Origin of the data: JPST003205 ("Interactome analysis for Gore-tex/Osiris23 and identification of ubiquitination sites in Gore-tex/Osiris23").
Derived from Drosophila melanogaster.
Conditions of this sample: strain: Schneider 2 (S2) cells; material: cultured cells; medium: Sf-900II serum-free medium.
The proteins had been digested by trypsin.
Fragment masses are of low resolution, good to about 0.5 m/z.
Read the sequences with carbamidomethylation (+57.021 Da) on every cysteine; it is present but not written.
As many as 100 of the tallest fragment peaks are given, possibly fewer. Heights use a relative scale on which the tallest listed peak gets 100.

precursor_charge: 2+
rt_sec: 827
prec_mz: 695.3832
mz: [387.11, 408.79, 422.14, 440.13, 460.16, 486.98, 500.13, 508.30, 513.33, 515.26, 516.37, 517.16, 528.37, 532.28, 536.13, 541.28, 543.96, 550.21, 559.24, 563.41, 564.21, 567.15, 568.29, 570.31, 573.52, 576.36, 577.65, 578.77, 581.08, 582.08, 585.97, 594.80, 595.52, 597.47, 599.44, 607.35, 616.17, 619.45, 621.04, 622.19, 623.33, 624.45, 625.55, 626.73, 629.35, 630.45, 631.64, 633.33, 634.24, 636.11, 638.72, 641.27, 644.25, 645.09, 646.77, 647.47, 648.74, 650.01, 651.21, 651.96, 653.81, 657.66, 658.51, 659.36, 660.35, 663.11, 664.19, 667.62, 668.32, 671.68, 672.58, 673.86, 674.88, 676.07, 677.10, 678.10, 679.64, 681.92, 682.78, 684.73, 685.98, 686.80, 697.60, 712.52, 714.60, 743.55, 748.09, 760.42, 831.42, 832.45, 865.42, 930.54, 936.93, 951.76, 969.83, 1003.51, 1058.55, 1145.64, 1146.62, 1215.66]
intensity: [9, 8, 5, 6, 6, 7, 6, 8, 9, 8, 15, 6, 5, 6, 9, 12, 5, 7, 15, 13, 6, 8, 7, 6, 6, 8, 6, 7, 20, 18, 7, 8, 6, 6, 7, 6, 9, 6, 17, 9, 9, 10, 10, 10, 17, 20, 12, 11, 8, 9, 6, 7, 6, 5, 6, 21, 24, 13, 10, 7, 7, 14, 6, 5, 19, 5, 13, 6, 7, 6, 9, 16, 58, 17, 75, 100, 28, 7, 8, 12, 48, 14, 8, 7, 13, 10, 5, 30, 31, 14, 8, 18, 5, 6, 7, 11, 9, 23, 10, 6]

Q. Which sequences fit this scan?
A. MLSGAVALMEVIR - 99%

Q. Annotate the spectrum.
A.
m/z 387.11: y3
m/z 516.37: y4
m/z 647.47: y5
m/z 760.42: y6
m/z 831.42: y7
m/z 930.54: y8
m/z 1058.55: y10
m/z 1145.64: y11
m/z 460.16: b5
m/z 559.24: b6
m/z 743.55: b8
m/z 1003.51: b10
m/z 1215.66: b12
m/z 629.35: y5-H2O
m/z 541.28: b6-H2O
m/z 685.98: parent-H2O^2+
m/z 832.45: y7 isotope
m/z 1146.62: y11 isotope

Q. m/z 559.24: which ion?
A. That peak, m/z 559.24, is b6: the first 6 residues (MLSGAV), charge 1+.

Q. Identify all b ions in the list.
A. b5, b6, b8, b10 and b12.